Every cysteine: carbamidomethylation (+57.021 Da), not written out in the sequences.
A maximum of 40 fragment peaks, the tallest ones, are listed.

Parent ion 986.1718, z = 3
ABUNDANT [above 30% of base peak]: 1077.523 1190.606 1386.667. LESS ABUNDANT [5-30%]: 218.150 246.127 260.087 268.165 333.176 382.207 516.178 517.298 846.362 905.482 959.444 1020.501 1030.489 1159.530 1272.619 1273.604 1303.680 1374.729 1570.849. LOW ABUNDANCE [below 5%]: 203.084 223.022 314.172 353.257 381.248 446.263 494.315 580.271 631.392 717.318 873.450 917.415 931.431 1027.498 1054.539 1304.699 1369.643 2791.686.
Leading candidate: MAGEKEAELAEINPVAILGDGSMLALDAK
Probability correct: 99%
Mods: none
Calculated mass: 2955.4933 Da
Protein's organism: Nitrososphaera viennensis
Observed mass: 2955.494 Da
Order taken from the database: M1-A2, G3-A7, P14-V15, G21-L24, A28-K29
Peak annotations: y2 (218.150); y3 (333.176); y4 (446.263); y5 (517.298); y9 (905.482); y10 (1020.501); y11 (1077.523); y12 (1190.606); y13 (1303.680); y14 (1374.729); y16 (1570.849); b2 (203.084); b7 (717.318); b8 (846.362); b9 (959.444); b10 (1030.489); b11 (1159.530); b11 2+ (580.271); b12 (1272.619); b13 (1386.667); b13-NH3 (1369.643); int(DGS) (260.087); int(PVA) (268.165); int(AEL) (314.172); int(PVAI) (381.248); int(NPVA) (382.207)

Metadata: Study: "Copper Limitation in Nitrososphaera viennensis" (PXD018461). The sample material stems from Nitrososphaera viennensis EN76. Sample conditions: strain: EN76; material: cells; treatment: copper limitation (TETA chelator); time: 13 days; extract: TRIzol protein extract. Proteins were subjected to digestion with trypsin. Instrument of acquisition: Q Exactive Plus. Charge deconvolution was applied to those fragments whose charge was readable.